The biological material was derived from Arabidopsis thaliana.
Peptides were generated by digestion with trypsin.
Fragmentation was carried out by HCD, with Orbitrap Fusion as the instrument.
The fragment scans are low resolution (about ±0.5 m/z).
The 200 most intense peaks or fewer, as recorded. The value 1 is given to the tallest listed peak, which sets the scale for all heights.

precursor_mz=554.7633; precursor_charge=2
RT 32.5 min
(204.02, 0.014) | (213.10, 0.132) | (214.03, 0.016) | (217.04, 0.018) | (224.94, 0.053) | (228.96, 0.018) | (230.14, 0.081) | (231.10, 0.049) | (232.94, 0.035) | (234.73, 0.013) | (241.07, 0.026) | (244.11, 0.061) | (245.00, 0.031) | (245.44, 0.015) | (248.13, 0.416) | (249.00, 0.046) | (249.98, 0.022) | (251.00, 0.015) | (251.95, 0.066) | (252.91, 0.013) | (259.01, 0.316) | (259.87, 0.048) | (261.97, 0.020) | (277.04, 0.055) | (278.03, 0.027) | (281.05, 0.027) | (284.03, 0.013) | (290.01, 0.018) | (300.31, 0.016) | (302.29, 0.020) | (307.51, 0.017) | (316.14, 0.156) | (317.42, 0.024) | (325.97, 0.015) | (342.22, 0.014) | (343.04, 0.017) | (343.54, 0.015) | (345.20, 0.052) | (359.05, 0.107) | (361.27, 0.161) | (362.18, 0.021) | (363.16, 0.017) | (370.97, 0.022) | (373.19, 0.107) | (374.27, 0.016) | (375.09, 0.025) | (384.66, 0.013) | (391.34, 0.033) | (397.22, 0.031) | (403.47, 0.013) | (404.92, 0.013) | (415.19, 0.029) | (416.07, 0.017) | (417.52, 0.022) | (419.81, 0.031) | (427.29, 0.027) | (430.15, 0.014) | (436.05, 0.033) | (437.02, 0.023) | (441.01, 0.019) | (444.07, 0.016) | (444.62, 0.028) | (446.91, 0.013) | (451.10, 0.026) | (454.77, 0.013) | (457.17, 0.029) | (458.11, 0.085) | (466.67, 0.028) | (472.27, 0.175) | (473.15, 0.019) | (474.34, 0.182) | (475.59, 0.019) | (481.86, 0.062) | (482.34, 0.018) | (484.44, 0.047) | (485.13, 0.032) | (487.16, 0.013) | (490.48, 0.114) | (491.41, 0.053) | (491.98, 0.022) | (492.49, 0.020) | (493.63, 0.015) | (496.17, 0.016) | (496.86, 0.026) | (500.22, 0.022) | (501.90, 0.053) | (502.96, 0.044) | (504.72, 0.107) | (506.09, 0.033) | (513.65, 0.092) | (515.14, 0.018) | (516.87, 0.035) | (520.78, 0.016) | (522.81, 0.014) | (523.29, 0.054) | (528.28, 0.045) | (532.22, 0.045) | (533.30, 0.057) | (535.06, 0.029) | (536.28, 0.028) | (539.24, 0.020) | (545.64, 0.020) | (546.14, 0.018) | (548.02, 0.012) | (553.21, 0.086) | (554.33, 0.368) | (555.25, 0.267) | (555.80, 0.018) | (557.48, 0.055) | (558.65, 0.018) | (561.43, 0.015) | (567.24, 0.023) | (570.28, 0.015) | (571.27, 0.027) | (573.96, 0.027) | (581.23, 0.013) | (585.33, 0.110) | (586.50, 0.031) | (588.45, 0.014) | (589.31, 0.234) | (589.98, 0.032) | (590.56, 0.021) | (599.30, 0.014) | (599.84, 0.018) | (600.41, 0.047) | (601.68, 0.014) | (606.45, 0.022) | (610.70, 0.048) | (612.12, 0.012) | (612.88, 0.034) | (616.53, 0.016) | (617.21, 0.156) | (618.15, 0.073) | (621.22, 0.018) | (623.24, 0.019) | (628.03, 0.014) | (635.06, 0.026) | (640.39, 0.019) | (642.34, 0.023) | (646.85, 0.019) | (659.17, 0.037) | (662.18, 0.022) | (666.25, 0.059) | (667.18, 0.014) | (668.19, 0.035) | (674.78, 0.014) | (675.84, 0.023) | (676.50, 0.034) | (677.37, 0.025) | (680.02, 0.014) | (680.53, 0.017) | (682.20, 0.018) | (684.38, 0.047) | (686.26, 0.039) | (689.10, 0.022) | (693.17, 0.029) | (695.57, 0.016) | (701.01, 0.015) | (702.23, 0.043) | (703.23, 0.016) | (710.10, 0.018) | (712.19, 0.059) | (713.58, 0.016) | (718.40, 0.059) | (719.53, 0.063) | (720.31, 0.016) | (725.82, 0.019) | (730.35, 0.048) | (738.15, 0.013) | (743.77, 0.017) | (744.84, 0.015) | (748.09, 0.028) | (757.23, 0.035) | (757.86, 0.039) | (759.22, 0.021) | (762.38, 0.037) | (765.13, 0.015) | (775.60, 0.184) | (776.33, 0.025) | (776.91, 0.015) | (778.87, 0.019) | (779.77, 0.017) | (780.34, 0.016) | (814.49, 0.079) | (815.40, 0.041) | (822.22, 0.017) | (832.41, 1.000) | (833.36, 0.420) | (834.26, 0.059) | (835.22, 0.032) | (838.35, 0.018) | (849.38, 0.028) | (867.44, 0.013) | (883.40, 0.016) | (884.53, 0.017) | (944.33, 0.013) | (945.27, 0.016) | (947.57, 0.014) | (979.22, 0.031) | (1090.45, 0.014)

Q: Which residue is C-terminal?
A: K (lysine).

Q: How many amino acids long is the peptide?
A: Residue count: 10.

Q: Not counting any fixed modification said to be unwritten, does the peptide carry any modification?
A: Yes, specifically oxidation on M2.

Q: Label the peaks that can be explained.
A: 248.13 y2 +TK, 361.27 y3 +I, 474.34 y4 +L, 589.31 y5 +D, 718.40 y6 +E, 775.60 y7 +G, 832.41 y8 +G, 490.48 y9++ +M(+15.99), 277.04 b2 +EM(+15.99), 230.14 y2-H2O, 259.01 b2-H2O, 316.14 b3-H2O, 373.19 b4-H2O, 617.21 b6-H2O, 730.35 b7-H2O, 362.18 y3 13C, 374.27 b4-H2O 13C, 618.15 b6-H2O 13C, 833.36 y8 13C

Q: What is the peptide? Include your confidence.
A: EM(+15.99)GGEDLITK
Match confidence: 0.99

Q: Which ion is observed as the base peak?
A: m/z 832.41: y8, the last 8 residues (GGEDLITK), charge 1+.

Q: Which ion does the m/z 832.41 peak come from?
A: m/z 832.41: y8, the last 8 residues (GGEDLITK), charge 1+.

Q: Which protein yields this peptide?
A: Methylesterase 10 (MES10, Q8S9K8), residues 200 to 209; it is shared, with other genes numbering 1.